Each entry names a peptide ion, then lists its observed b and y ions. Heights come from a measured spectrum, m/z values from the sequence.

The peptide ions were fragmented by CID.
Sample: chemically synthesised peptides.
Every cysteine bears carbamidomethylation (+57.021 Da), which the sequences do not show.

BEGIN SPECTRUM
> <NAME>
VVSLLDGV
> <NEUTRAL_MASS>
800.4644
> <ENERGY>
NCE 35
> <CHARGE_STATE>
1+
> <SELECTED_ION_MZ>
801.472
mz|Abundance|assignment
286.176|6|b3
290.135|3|y3
399.260|15|b4
403.219|17|y4
512.344|57|b5
516.303|16|y5
603.335|47|y6
627.371|100|b6
684.393|50|b7
702.403|5|y7
END SPECTRUM

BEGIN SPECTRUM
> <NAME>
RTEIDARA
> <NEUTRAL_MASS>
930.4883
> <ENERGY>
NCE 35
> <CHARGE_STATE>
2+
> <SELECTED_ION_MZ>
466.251
mz|Abundance|assignment
246.156|11|y2
317.193|97|y3
387.199|3|b3
421.728|8|b7^2
500.283|1|b4
545.304|2|y5
615.310|100|b5
686.347|1|b6
775.394|2|y7
END SPECTRUM

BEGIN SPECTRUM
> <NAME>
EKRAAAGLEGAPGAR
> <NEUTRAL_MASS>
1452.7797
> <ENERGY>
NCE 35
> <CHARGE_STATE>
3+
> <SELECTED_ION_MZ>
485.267
mz|Abundance|assignment
175.119|1|y1
200.619|18|y4^2
236.137|1|y5^2
243.145|2|b4^2
303.178|8|y3
314.182|1|b6^2
342.693|2|b7^2
385.711|7|y8^2
399.235|15|b8^2
400.230|75|y4
414.246|2|b3
449.741|6|y10^2
463.756|42|b9^2
471.267|9|y5
492.267|3|b10^2
528.289|100|y6
556.320|3|b5
576.312|1|b12^2
598.828|8|y13^2
627.357|4|b6
640.341|3|b14^2
657.331|29|y7
662.876|2|y14^2
684.379|4|b7
797.463|10|b8
827.437|1|y9
1054.564|2|b11
END SPECTRUM

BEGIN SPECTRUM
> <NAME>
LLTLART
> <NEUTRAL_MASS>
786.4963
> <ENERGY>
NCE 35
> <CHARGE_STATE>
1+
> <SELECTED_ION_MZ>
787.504
mz|Abundance|assignment
227.175|2|b2
276.167|2|y2
328.223|16|b3
347.204|2|y3
441.307|6|b4
460.288|5|y4
512.344|11|b5
561.336|6|y5
668.445|100|b6
674.420|11|y6
END SPECTRUM

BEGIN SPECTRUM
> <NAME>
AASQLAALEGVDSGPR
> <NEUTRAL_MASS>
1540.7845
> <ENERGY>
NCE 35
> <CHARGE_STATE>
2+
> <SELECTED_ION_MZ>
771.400
mz|Abundance|assignment
272.172|4|y2
329.193|16|y3
358.172|1|b4
416.225|19|y4
471.256|10|b5
531.252|43|y5
542.293|15|b6
613.330|20|b7
630.321|16|y6
656.846|3|y13^2
687.342|100|y7
700.362|5|y14^2
726.414|35|b8
735.881|4|y15^2
816.385|69|y8
855.457|47|b9
912.479|14|b10
929.469|48|y9
1000.506|49|y10
1011.547|30|b11
1071.543|40|y11
1126.574|10|b12
1184.627|8|y12
1213.606|14|b13
1270.627|4|b14
END SPECTRUM

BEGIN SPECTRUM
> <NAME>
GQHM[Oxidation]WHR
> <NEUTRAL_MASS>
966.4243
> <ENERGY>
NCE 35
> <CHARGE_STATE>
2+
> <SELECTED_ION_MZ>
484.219
mz|Abundance|assignment
175.119|15|y1
186.087|7|b2
312.178|13|y2
323.146|10|b3
328.634|10|b5^2
391.679|100|y5^2
455.709|28|y6^2
470.182|13|b4
498.257|18|y3
645.293|23|y4
656.261|7|b5
782.352|20|y5
793.320|16|b6
END SPECTRUM

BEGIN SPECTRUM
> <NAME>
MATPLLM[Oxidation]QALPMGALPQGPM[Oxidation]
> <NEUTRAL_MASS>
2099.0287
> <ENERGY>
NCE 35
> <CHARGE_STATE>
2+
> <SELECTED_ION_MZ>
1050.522
mz|Abundance|assignment
320.127|1|y3
545.239|22|y5
627.353|1|b6
658.323|6|y6
774.389|1|b7
786.381|4|y8
902.447|1|b8
973.485|5|b9
1014.475|100|y10
1086.569|53|b10
1127.559|8|y11
1198.596|2|y12
1314.662|4|b12
1326.654|2|y13
1442.720|5|b14
1473.690|2|y14
1555.804|23|b15
1586.774|1|y15
1780.916|2|b17
1837.937|1|b18
END SPECTRUM

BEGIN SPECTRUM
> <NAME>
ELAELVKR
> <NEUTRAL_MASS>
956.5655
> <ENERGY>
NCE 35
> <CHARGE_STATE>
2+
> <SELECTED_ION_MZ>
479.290
mz|Abundance|assignment
175.119|27|y1
243.134|25|b2
258.187|7|y4^2
303.214|37|y2
314.171|16|b3
322.708|13|y5^2
358.227|93|y6^2
392.234|3|b7^2
402.282|66|y3
414.769|99|y7^2
443.214|37|b4
515.366|80|y4
556.298|12|b5
644.409|52|y5
655.366|20|b6
715.446|100|y6
783.461|4|b7
828.530|4|y7
END SPECTRUM

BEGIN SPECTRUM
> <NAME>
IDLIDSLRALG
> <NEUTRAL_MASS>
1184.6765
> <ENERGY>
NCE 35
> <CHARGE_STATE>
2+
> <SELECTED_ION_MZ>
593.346
mz|Abundance|assignment
189.123|2|y2
229.118|6|b2
260.160|2|y3
342.202|23|b3
416.262|15|y4
455.286|13|b4
463.769|6|b8^2
479.290|6|y9^2
499.287|73|b9^2
529.346|8|y5
555.830|100|b10^2
570.313|8|b5
616.378|14|y6
657.345|5|b6
731.405|63|y7
770.429|8|b7
844.489|24|y8
926.531|13|b8
957.573|13|y9
997.568|60|b9
1072.600|2|y10
END SPECTRUM

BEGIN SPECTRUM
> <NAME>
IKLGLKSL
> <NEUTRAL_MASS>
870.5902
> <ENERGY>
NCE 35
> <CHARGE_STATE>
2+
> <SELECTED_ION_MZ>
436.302
mz|Abundance|assignment
132.102|2|y1
219.134|9|y2
242.186|27|b2
327.239|2|b6^2
347.229|6|y3
355.270|10|b3
370.755|16|b7^2
379.760|31|y7^2
412.292|9|b4
460.313|2|y4
517.334|25|y5
525.376|4|b5
630.419|100|y6
653.471|14|b6
740.503|7|b7
758.513|8|y7
END SPECTRUM

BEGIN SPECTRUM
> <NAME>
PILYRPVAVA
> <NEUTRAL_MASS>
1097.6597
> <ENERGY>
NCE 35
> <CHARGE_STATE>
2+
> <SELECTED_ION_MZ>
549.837
mz|Abundance|assignment
189.123|2|y2
211.144|15|b2
324.228|6|b3
420.261|2|b7^2
456.282|35|y5
487.292|3|b4
505.313|100|b9^2
612.383|5|y6
643.393|7|b5
775.446|16|y7
839.514|3|b7
888.530|41|y8
910.551|19|b8
1001.614|2|y9
1009.619|1|b9
END SPECTRUM

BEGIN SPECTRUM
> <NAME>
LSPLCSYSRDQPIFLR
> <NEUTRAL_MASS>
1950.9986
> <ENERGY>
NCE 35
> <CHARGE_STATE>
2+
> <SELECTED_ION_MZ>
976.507
mz|Abundance|assignment
411.260|1|b4
435.271|3|y3
548.355|2|y4
645.408|14|y5
647.849|1|y10^2
691.365|2|y11^2
702.832|1|b12^2
759.375|1|b13^2
771.380|3|y12^2
773.467|68|y6
821.386|2|b7
832.909|1|b14^2
876.448|12|y14^2
888.494|8|y7
889.451|3|b15^2
919.965|3|y15^2
1064.519|3|b9
1179.546|100|b10
1307.605|11|b11
1517.742|6|b13
1664.810|2|b14
1777.894|10|b15
END SPECTRUM